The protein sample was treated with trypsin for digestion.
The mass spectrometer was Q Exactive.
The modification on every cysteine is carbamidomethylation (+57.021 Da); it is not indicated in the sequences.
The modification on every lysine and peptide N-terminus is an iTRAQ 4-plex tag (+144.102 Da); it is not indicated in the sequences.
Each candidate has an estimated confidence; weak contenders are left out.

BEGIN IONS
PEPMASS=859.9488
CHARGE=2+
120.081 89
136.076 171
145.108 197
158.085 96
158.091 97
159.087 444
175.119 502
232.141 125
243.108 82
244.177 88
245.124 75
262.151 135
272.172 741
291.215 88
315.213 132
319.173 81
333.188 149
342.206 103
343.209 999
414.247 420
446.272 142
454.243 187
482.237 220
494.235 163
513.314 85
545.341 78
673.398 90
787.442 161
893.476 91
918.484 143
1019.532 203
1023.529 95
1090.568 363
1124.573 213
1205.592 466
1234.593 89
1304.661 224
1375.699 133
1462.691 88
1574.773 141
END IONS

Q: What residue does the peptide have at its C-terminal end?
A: R, arginine.

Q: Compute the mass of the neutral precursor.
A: M = (m/z − 1.00728) × 2 = 1717.883 Da.

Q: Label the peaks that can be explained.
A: y1 175.119; y8 1023.529; y9 1124.573; b1 232.141; b2 319.173; b3 482.237; y1-NH3 158.091; y7-H2O 918.484; a3 454.243; imm. Y 136.076; whole tag 145.108

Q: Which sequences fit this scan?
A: SSYITSEILWGYR
Match probability: 0.99